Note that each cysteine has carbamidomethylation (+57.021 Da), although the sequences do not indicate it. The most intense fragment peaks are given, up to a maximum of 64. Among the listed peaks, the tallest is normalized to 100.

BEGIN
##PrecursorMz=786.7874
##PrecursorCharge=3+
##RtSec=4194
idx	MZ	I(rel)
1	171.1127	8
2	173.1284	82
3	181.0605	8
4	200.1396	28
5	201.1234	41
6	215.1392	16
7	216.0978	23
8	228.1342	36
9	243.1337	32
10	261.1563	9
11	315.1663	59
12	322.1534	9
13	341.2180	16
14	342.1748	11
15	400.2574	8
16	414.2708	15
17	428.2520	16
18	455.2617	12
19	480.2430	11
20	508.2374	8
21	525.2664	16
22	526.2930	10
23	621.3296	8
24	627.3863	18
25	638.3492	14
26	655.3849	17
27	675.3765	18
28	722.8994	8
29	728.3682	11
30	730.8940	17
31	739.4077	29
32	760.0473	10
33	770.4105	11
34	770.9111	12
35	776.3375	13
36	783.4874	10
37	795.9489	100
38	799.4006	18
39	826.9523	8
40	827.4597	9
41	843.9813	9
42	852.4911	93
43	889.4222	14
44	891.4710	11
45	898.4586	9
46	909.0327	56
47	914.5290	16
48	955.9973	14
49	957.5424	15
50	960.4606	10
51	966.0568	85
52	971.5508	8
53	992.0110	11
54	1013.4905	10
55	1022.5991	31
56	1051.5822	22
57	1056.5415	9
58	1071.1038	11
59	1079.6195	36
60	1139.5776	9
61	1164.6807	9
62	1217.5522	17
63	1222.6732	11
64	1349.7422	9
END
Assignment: SLNLNLILQNALHMRPGVNIK
Assignment confidence: near certain
Share of listed intensity explained: 71%
Bond coverage: 13 of 20
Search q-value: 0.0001
Neutral mass: 2357.340 Da
Peak identities:
627.3863  y6
783.4874  y7
914.5290  y8
1051.5822  y9
526.2930  y9²⁺
1164.6807  y10
1349.7422  y12
675.3765  y12²⁺
739.4077  y13²⁺
795.9489  y14²⁺
852.4911  y15²⁺
909.0327  y16²⁺
966.0568  y17²⁺
1022.5991  y18²⁺
1079.6195  y19²⁺
201.1234  b2
315.1663  b3
428.2520  b4
655.3849  b6
730.8940  y13-NH3²⁺
843.9813  y15-NH3²⁺
957.5424  y17-NH3²⁺
1071.1038  y19-NH3²⁺
525.2664  b5-NH3
638.3492  b6-NH3
173.1284  a2
400.2574  a4
200.1396  int. LN-CO
228.1342  int. LN
341.2180  int. LNL
342.1748  int. NLN
455.2617  int. LNLN

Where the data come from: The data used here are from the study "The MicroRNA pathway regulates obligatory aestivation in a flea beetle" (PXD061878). Organism: Psylliodes chrysocephalus. Sample conditions: material: whole body, adult females (pool of 4). Digest: trypsin. Fragmentation was carried out by HCD, with Q Exactive as the instrument.